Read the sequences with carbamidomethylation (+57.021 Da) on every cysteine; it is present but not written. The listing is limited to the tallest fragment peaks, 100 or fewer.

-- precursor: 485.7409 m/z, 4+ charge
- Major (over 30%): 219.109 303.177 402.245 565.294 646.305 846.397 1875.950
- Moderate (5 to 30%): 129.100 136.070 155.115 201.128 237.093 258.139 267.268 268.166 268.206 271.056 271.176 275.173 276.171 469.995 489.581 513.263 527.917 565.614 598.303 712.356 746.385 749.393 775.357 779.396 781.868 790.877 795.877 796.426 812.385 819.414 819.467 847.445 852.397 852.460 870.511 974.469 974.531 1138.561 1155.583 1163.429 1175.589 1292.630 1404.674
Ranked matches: {"M(+15.99)VLDAEKYKAEDEVQR": "firm, 99%"}
Mods: oxidation on M1
Monoisotopic mass: 1938.9357 Da
Mass error: -0.6 ppm
Share of listed intensity explained: 34%
Bond coverage: 8 of 15
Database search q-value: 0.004
Order taken from the database: D4-K9, D12-E13, Q15-R16
Ions assigned: y2 at 303.177, y3 at 402.245, y5 at 646.305, y6 at 775.357, y7 at 846.397, y13^2 at 790.877, y14^3 at 565.294, y15^3 at 598.303, y13-18^2 at 781.868

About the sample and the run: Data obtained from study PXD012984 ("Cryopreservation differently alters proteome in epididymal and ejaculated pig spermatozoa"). In terms of species, the sample is from Sus scrofa domesticus. Sample conditions: material: spermatozoa. Enzyme: trypsin. MS used: TripleTOF 5600.